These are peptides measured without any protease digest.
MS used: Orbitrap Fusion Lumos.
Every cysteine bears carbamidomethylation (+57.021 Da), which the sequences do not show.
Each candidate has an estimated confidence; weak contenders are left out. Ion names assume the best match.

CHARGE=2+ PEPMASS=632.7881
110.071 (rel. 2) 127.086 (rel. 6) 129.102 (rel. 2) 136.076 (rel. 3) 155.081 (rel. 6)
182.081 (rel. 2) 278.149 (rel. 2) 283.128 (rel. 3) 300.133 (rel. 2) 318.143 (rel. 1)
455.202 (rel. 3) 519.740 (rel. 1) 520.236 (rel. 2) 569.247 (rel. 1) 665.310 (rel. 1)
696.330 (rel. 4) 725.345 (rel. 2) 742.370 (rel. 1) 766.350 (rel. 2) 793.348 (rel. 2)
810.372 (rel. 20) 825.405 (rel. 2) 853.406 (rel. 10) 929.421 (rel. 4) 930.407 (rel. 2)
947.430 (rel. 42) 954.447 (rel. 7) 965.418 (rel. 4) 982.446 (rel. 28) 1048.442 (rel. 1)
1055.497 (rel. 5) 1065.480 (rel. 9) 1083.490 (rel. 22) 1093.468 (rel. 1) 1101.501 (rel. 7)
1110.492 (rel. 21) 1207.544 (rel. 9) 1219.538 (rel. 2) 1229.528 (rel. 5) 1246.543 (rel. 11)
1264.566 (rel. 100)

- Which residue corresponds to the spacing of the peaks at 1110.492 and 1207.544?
  A difference of 97.052 is observed; it matches proline (P), residue mass 97.053.

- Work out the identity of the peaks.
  {"y1": 182.081, "y2": 283.128, "y5": 696.330, "y6": 810.372, "y7": 947.430, "y8": 1110.492, "y9": 1207.544, "b2": 155.081, "b3": 318.143, "b4": 455.202, "b5": 569.247, "b6": 725.345, "b7": 853.406, "b8": 982.446, "b9": 1083.490, "y6-NH3": 793.348, "y7-H2O": 929.421, "y7-NH3": 930.407, "y8-NH3": 1093.468, "b3-H2O": 300.133, "b8-NH3": 965.418, "b9-H2O": 1065.480, "a2": 127.086, "a7": 825.405, "a8": 954.447, "a9": 1055.497, "precursor": 1264.566, "imm. H": 110.071, "imm. Y": 136.076}

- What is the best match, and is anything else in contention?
  - GPYHNRQETY (confident, 99%)

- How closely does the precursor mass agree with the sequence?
  Theory gives m/z 632.7889; the error is then -1.3 ppm.

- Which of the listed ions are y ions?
  y1, y2, y5, y6, y7, y8 and y9.

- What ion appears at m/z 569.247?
  Ion b5 is the peak at m/z 569.247: the first 5 residues (GPYHN), charge 1+.